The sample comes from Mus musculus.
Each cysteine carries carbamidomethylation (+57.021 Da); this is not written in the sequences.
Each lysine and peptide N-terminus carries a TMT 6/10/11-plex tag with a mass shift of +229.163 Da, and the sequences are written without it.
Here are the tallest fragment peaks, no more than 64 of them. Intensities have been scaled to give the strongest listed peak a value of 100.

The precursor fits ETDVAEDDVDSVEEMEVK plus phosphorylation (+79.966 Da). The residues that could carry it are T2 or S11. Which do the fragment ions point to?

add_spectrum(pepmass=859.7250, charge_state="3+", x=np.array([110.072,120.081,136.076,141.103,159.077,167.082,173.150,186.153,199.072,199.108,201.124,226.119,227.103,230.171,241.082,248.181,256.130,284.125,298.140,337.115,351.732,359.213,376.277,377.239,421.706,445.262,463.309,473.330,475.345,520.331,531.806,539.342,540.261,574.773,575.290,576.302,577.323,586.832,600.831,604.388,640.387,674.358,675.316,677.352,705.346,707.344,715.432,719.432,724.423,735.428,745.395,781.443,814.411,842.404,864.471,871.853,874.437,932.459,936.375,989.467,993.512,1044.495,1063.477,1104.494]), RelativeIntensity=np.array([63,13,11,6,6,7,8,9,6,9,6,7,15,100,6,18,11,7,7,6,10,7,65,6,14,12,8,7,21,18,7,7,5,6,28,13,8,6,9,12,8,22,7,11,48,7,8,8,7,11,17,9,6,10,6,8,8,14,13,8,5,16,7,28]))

The fragment evidence, b3 at 575.290, b4 at 674.358 and b8 at 1104.494, agrees with S11 but not with T2. ETDVAEDDVDS(ph)VEEMEVK, with S11 as the site.

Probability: 99%
Marked peaks: [(230.171, "whole tag"), (376.277, "y1"), (1104.494, "b8"), (575.290, "b3"), (674.358, "b4"), (475.345, "y2"), (745.395, "b5"), (576.302, "b3+i"), (604.388, "y3"), (735.428, "y4"), (874.437, "b6"), (989.467, "b7"), (359.213, "b1"), (864.471, "y5"), (993.512, "y6")]